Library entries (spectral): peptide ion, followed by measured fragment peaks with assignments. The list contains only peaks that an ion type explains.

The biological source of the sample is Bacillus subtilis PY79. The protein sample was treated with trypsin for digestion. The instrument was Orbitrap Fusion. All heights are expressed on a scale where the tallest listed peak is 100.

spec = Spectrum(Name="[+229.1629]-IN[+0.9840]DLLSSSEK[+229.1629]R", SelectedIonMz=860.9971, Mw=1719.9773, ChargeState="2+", ions={
    175.119: (11, "y1"),
    230.171: (100, "intact tag"),
    315.260: (21, "a1"),
    343.255: (22, "b1"),
    458.283: (61, "b2"),
    515.352: (7, "y2-NH3"),
    532.378: (17, "y2"),
    573.310: (20, "b3"),
    632.360: (10, "y9²⁺"),
    686.393: (4, "b4"),
    689.876: (7, "y10²⁺"),
    771.484: (3, "a5"),
    799.480: (3, "b5"),
    835.485: (5, "y5"),
    852.485: (5, "precursor-NH3²⁺"),
    905.490: (6, "y6-NH3"),
    922.518: (8, "y6"),
    973.537: (3, "b7"),
    1035.605: (4, "y7"),
    1131.664: (5, "y8-NH3"),
    1148.686: (40, "y8"),
    1189.624: (4, "b9"),
    1245.699: (5, "y9-H2O"),
    1246.688: (15, "y9-NH3"),
    1263.712: (52, "y9"),
    1360.741: (5, "y10-H2O"),
    1361.721: (7, "y10-NH3"),
    1378.738: (31, "y10"),
    1720.988: (72, "precursor")
})
Certainty: firm

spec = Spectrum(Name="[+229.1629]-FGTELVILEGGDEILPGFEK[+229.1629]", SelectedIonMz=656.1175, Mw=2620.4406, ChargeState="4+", ions={
    102.055: (2, "imm E"),
    120.081: (9, "imm F"),
    155.082: (8, "internal-PG"),
    199.181: (3, "internal-IL-CO"),
    215.140: (3, "internal-EL-CO"),
    227.176: (3, "internal-IL"),
    230.078: (3, "internal-GGD"),
    230.171: (18, "intact tag"),
    243.135: (6, "internal-EL"),
    245.078: (5, "internal-DE"),
    302.099: (2, "internal-GDE"),
    358.162: (2, "internal-DEI"),
    359.121: (6, "internal-EGGD"),
    376.277: (28, "y1"),
    487.310: (3, "y2-H2O"),
    505.320: (17, "y2"),
    535.310: (3, "b3"),
    636.356: (3, "a4"),
    652.389: (15, "y3"),
    664.352: (38, "b4"),
    709.410: (34, "y4"),
    749.442: (6, "a5"),
    777.437: (68, "b5"),
    806.464: (100, "y5"),
    848.511: (5, "a6"),
    876.505: (90, "b6"),
    919.547: (10, "y6"),
    989.589: (44, "b7"),
    1102.674: (11, "b8"),
    1231.715: (6, "b9"),
    1589.826: (2, "b13")
})
Certainty: firm

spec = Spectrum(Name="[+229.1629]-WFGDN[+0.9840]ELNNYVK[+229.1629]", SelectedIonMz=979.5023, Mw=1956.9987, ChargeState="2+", ions={
    120.081: (2, "imm F"),
    136.075: (7, "imm Y"),
    230.170: (100, "intact tag"),
    376.277: (35, "y1"),
    388.255: (18, "a1"),
    416.250: (30, "b1"),
    475.345: (14, "y2"),
    535.324: (6, "a2"),
    563.319: (12, "b2"),
    620.341: (6, "b3"),
    638.409: (11, "y3"),
    735.368: (28, "b4"),
    752.454: (5, "y4"),
    850.396: (36, "b5"),
    866.496: (7, "y5"),
    1064.524: (4, "a7"),
    1092.525: (6, "b7"),
    1108.623: (9, "y7"),
    1206.573: (7, "b8"),
    1223.646: (5, "y8"),
    1320.610: (10, "b9"),
    1395.706: (2, "y10")
})
Certainty: firm

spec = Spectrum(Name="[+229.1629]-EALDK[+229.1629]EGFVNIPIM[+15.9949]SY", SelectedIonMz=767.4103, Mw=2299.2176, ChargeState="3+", ions={
    120.081: (13, "imm F"),
    136.076: (18, "imm Y"),
    182.082: (4, "y1"),
    230.171: (39, "intact tag"),
    251.103: (3, "y2-H2O"),
    358.181: (6, "internal-PIM[+15.9949]"),
    359.214: (5, "b1"),
    398.139: (4, "y3-H2O"),
    416.150: (4, "y3"),
    430.251: (3, "b2"),
    658.363: (11, "b4"),
    1015.622: (4, "b5"),
    1144.665: (8, "b6"),
    1201.687: (23, "b7"),
    1320.753: (38, "a8"),
    1348.755: (42, "b8"),
    1419.828: (10, "a9"),
    1447.825: (28, "b9"),
    1533.875: (27, "a10"),
    1544.853: (4, "b10-NH3"),
    1561.864: (100, "b10"),
    1646.954: (11, "a11"),
    1674.953: (9, "b11")
})
Certainty: firm

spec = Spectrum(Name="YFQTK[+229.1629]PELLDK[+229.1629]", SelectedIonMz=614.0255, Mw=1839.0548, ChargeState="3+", ions={
    101.071: (6, "imm Q"),
    120.081: (29, "imm F"),
    136.076: (51, "imm Y"),
    230.171: (100, "intact tag"),
    283.145: (39, "a2"),
    311.140: (7, "b2"),
    340.188: (8, "internal-PEL"),
    376.277: (63, "y1"),
    491.305: (26, "y2"),
    569.363: (13, "internal-QTK[+229.1629]-H2O"),
    587.374: (12, "internal-QTK[+229.1629]"),
    604.389: (27, "y3"),
    717.474: (21, "y4"),
    828.504: (4, "y5-H2O"),
    846.517: (7, "y5"),
    869.512: (4, "a5"),
    897.507: (4, "b5"),
    925.554: (4, "y6-H2O"),
    943.569: (58, "y6"),
    1300.830: (9, "y7"),
    1401.878: (14, "y8"),
    1512.919: (6, "y9-NH3"),
    1529.937: (7, "y9")
})
Certainty: firm